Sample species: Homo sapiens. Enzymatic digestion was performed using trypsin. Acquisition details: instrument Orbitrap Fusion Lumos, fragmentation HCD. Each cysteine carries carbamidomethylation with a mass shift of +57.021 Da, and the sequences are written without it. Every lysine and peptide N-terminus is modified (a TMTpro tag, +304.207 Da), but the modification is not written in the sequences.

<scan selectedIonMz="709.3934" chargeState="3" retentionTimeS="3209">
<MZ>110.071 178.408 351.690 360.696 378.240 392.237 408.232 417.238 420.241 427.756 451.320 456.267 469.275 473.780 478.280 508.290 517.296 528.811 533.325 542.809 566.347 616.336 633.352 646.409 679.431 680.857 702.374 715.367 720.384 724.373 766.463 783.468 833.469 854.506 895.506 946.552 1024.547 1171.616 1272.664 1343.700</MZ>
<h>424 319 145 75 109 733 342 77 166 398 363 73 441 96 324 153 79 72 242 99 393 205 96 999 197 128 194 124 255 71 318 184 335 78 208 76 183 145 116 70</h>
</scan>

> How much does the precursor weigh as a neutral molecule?
A neutral mass of 2125.158 Da follows from (m/z − 1.00728) × 3.

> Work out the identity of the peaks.
451.320 y1 +K
566.347 y2 +D
679.431 y3 +L
766.463 y4 +S
895.506 y5 +E
1024.547 y6 +E
1171.616 y7 +F
1272.664 y8 +T
1343.700 y9 +A
420.241 b1 +D
533.325 b2 +I
646.409 b3 +L
783.468 b4 +H
392.237 b4²⁺
854.506 b5 +A
427.756 b5²⁺
478.280 b6²⁺ +T
616.336 b8²⁺ +FE
680.857 b9²⁺ +E
724.373 b10²⁺ +S
469.275 b6-H2O²⁺
542.809 b7-H2O²⁺
715.367 b10-H2O²⁺
110.071 immonium H

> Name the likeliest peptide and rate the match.
DILHATFEESLDK [99%]

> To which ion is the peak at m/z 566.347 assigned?
m/z 566.347 represents y2, namely the last 2 residues (DK), charge 1+.

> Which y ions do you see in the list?
y1, y2, y3, y4, y5, y6, y7, y8 and y9.